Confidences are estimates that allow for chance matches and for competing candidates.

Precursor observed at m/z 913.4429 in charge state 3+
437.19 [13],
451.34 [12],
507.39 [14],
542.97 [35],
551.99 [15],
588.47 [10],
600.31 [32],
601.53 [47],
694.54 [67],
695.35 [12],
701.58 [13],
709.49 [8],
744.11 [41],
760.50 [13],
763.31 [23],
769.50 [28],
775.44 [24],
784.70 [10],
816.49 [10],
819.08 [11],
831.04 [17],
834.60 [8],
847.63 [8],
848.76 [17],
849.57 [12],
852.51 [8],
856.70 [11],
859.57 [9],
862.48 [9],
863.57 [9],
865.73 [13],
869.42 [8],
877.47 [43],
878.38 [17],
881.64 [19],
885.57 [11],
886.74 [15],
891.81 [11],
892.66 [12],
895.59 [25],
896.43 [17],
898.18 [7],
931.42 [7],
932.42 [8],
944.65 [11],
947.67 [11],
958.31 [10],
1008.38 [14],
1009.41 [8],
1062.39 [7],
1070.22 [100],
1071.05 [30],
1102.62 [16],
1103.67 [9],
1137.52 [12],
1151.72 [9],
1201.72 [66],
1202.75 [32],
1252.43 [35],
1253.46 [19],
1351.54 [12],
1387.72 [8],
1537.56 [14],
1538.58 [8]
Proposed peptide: (tmtpro)-IGILDQSAVWVDEMNYYDM(ox)R [near certain]
Mods: a TMTpro tag on the N-terminus and oxidation on M19; Theoretical neutral mass: 2737.3052 Da; Precursor mass error: +0.6 ppm; Share of listed intensity explained: 65%; Cleavages seen: 14 of 19; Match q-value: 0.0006; Species: Homo sapiens; Measured neutral mass: 2737.307 Da; Stretches of unproven order: I1-I3, S7-A8, D18-R20
Peaks accounted for: 437.19 (y3), 600.31 (y4), 763.31 (y5), 877.47 (y6), 1008.38 (y7), 1137.52 (y8), 1252.43 (y9), 1351.54 (y10), 1537.56 (y11), 769.50 (y11^2+), 819.08 (y12^2+), 898.18 (y14^2+), 588.47 (b3), 701.58 (b4), 816.49 (b5), 944.65 (b6), 1102.62 (b8), 551.99 (b8^2+), 1201.72 (b9), 601.53 (b9^2+), 1387.72 (b10), 694.54 (b10^2+), 744.11 (b11^2+), 931.42 (b14^2+), 1070.22 (b16^2+), 1151.72 (b17^2+), 760.50 (y11-H2O^2+), 878.38 (y6 13C), 1009.41 (y7 13C), 1103.67 (b8 13C), 1202.75 (b9 13C), 1253.46 (y9 13C), 1538.58 (y11 13C)

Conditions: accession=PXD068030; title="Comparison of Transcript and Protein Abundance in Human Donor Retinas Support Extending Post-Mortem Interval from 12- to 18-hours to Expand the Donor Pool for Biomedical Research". The sample material stems from Homo sapiens. Conditions of this sample: material: retina (macular punch inferior to fovea); mixed in multiplex: post-mortem interval 12 h and 18 h, 7 donors; fraction: high pH fraction 26% acetonitrile. Peptides were generated by digestion with trypsin. Recorded with CID fragmentation (instrument: Orbitrap Eclipse). The fragment scans are low resolution (about ±0.5 m/z).